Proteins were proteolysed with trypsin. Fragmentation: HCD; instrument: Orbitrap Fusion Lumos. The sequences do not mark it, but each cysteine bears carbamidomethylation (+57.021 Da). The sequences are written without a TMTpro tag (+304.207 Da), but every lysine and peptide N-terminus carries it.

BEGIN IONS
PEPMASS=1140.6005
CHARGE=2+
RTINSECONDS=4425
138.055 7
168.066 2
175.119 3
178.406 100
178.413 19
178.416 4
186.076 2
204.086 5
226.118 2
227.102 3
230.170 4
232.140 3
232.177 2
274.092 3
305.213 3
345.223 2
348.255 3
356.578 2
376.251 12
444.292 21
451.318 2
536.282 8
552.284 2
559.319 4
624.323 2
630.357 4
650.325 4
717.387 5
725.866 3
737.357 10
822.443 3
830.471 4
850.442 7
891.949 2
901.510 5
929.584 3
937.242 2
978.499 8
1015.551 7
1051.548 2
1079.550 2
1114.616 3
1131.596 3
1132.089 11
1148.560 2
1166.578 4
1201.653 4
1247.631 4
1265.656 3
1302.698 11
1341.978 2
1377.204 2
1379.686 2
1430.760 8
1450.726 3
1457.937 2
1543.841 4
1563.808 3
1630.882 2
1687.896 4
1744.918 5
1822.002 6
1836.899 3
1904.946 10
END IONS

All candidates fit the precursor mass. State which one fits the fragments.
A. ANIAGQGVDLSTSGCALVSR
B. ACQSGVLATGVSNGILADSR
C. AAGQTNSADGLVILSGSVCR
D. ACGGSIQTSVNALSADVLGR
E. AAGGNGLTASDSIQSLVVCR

D: ACGGSIQTSVNALSADVLGR.

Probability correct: 99%
Fragment ions: 175.119 = y1, 232.140 = y2, 305.213 = intact tag, 345.223 = y3, 348.255 = a1, 376.251 = b1, 444.292 = y4, 536.282 = b2, 559.319 = y5, 630.357 = y6, 650.325 = b4, 717.387 = y7, 737.357 = b5, 822.443 = a6, 830.471 = y8, 850.442 = b6, 901.510 = y9, 978.499 = b7, 1015.551 = y10, 1051.548 = a8, 1079.550 = b8, 1114.616 = y11, 1131.596 = precursor-H2O++, 1132.089 = precursor-NH3++, 1148.560 = b9-H2O, 1166.578 = b9, 1201.653 = y12, 1247.631 = b10-H2O, 1265.656 = b10, 1302.698 = y13, 1379.686 = b11, 1430.760 = y14, 1450.726 = b12, 1543.841 = y15, 1563.808 = b13, 1630.882 = y16, 1687.896 = y17, 1744.918 = y18, 1836.899 = b16, 1904.946 = y19